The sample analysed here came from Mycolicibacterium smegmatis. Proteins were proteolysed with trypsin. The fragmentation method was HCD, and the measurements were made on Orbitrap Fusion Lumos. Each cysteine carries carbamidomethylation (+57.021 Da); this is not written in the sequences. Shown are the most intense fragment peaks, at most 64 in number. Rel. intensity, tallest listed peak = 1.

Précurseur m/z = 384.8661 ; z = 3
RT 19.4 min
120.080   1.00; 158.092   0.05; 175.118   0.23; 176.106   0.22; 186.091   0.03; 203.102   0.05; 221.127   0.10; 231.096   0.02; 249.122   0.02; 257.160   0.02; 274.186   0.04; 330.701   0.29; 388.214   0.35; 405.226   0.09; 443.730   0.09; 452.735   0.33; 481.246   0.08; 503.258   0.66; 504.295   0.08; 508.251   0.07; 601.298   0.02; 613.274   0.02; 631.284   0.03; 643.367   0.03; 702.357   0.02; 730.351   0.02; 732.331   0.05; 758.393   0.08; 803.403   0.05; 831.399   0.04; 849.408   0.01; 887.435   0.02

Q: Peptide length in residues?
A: Residues: 9.

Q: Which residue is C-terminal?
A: Arginine (R).

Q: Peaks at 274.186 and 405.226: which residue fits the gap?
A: The difference is 131.040, which corresponds to methionine (M), residue mass 131.040.

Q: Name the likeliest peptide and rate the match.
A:
  FTEDRVMVR	99%

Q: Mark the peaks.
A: 120.080 imm F; 158.092 y1-NH3; 175.118 y1; 203.102 internal-TE-CO; 221.127 a2; 231.096 internal-TE; 249.122 b2; 257.160 y2-NH3; 274.186 y2; 330.701 y5++; 388.214 y6++; 405.226 y3; 443.730 y7-H2O++; 452.735 y7++; 503.258 y8++; 504.295 y4; 631.284 b5-H2O; 643.367 y5-NH3; 730.351 b6-H2O; 758.393 y6-NH3; 887.435 y7-NH3

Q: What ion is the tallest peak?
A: m/z 120.080 is due to imm F, that is, the immonium ion of phenylalanine.

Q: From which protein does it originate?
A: DNA-directed RNA polymerase subunit beta (rpoB, P60281), residues 545 to 553.

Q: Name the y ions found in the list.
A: y1, y2, y3, y4, y5, y6, y7 and y8.